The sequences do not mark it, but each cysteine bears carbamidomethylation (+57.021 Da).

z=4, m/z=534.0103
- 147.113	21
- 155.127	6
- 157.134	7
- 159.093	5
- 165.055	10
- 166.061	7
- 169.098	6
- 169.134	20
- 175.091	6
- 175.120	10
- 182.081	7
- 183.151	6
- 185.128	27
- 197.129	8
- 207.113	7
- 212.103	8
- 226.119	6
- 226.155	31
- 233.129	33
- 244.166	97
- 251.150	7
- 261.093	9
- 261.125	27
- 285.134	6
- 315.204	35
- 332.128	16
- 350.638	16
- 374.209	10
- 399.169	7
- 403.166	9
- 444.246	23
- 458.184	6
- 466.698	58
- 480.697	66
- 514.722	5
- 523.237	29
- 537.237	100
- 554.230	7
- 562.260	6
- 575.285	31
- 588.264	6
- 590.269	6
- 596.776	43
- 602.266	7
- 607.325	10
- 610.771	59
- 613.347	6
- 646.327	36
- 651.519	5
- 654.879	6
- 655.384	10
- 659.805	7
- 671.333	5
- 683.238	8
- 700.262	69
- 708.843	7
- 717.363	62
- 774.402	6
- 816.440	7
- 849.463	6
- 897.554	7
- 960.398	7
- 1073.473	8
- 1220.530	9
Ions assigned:
- y1, 147.113
- y2, 244.166
- y3, 315.204
- y4, 444.246
- y5, 575.285
- y6, 646.327
- y7, 717.363
- y8, 816.440
- b5, 700.262
- b5²⁺, 350.638
- b6²⁺, 399.169
- b7, 960.398
- b7²⁺, 480.697
- b8, 1073.473
- b8²⁺, 537.237
- b9, 1220.530
- b9²⁺, 610.771
- b11²⁺, 708.843
- y2-H2O, 226.155
- b5-NH3, 683.238
- b9-NH3²⁺, 602.266
- internal AP, 169.098
- internal PV-CO, 169.134
- internal PV, 197.129
- internal PY-CO, 233.129
- internal ME, 261.093
- internal PY, 261.125
- internal AME, 332.128
- internal PYL, 374.209
- internal AAME, 403.166
Interpretation: KCCNHPYLFPVAAMEAPK, confident
Modifications: only the fixed ones
Formula: C95H145N25O25S3
Calculated mass: 2132.0006 Da
Mass error: +5.4 ppm
Share of listed intensity explained: 70%
Source protein: Chromodomain-helicase-DNA-binding protein 4 (CHD4, Q14839)
Protein positions: 1017-1034
Observed mass: 2132.012 Da
Order not fixed by the main ion series: K1-H5

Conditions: The sample comes from Homo sapiens. Experimental condition: material: cultured colon cancer cells; method: Q Exactive LC-MS/MS. Enzyme used for proteolysis: trypsin. Fragmentation was done with HCD.